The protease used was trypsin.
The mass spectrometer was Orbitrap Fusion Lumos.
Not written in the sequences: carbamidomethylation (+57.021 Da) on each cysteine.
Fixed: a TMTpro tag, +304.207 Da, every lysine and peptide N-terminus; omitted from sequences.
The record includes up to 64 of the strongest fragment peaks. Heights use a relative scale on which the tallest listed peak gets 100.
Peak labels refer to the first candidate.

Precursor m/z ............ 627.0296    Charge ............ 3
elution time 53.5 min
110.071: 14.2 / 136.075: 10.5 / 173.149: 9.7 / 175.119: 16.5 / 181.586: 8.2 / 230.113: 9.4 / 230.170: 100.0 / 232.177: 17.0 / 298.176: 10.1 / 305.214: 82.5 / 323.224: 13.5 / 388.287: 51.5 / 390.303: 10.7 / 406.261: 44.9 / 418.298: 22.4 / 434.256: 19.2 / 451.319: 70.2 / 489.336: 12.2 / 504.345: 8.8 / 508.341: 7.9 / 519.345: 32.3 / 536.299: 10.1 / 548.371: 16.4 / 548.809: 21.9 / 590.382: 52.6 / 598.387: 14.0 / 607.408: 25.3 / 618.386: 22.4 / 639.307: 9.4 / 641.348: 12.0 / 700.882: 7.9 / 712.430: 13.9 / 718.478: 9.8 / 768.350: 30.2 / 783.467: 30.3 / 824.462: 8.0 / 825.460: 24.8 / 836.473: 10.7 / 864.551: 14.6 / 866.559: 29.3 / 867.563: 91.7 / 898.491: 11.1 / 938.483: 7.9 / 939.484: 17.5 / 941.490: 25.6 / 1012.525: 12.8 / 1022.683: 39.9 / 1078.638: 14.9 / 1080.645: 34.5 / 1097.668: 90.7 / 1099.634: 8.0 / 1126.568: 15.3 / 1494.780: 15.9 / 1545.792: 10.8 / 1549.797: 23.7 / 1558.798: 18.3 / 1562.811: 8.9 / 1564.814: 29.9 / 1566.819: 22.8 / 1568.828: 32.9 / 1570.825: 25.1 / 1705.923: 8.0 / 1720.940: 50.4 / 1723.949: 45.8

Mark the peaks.
451.319 y(1) +K | 598.387 y(2) +F | 712.430 y(3) +N | 783.467 y(4) +A | 898.491 y(5) +D | 434.256 b(1) +E | 866.559 b(2) +K | 548.809 b(4)(2+) +DD | 641.348 b(6)(2+) +AN | 406.261 a(1) | 305.214 cleaved tag

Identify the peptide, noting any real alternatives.
EKDDANFK (high)

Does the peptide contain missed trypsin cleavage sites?
Uncut after K2; total 1.